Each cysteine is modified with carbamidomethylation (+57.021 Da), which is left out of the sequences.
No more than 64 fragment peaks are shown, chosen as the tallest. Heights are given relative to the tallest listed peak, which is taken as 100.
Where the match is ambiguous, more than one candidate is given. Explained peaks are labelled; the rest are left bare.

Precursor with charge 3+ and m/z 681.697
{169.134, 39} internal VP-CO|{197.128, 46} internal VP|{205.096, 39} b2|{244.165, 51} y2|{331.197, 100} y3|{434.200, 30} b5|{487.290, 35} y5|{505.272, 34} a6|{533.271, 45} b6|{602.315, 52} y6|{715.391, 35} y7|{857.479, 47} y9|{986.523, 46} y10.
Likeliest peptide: FGASAVPVSQLEAALDGVSPK
Conf.: 99%
Modified residues: none | Matched intensity: 100% | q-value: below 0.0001 | Protein match: Triosephosphate isomerase (tpiA, A0AAD3X5J3) | Protein positions: 147-167 | Order not fixed by the main ion series: F1-G2, A3-A5, P7-L11, G17-V18, P20-K21

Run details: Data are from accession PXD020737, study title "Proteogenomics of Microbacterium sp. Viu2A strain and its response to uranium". Organism of origin: Microbacterium sp. Sample details: strain: Viu2A. Digest: trypsin. Analysis was carried out on Q Exactive HF.